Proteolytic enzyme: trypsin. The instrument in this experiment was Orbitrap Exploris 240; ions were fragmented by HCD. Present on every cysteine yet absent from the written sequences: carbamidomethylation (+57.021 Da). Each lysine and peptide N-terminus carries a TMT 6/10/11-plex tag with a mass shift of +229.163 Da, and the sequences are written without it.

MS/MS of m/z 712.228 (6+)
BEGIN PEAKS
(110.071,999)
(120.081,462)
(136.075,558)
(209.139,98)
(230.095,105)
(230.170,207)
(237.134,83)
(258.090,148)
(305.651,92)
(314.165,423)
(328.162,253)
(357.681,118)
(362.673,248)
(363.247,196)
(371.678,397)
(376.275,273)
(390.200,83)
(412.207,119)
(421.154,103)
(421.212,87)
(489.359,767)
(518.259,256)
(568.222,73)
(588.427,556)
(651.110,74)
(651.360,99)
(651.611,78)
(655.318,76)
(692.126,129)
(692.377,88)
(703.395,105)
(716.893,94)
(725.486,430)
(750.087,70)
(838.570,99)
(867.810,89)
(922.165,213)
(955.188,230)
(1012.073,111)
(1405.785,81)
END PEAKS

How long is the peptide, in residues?
Residue count: 28.

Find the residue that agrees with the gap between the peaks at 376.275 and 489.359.
Subtraction gives 113.084, which matches the residue mass of leucine or isoleucine (L/I) (113.084).

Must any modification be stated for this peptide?
No modification to report.

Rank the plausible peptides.
* CQHSVLGDFKPYKPGQAYVPCYFIHVLK - 0.99

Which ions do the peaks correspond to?
immonium H 110.071, immonium F 120.081, immonium Y 136.075, int HV-28 209.139, int PC-28 230.095, whole tag 230.170, int HV 237.134, int PC 258.090, b3^2+ 328.162, b4-18^2+ 362.673, y4^2+ 363.247, b4^2+ 371.678, y1 376.275, b1 390.200, b5-18^2+ 412.207, int PCY 421.154, b5^2+ 421.212, y2 489.359, b2 518.259, int PCYF 568.222, y3 588.427, b3 655.318, y9^2+ 703.395, y4 725.486, b13^3+ 750.087, y5 838.570, b17^3+ 867.810, b18^3+ 922.165, b19^3+ 955.188, y9 1405.785

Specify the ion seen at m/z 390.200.
Peak m/z 390.200 -> b1: the first residue (C), charge 1+.

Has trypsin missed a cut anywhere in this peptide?
Missed cleavages: none.

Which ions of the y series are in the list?
y1, y2, y3, y4, y5 and y9.

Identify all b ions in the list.
b1, b2, b3, b4, b5, b13, b17, b18 and b19.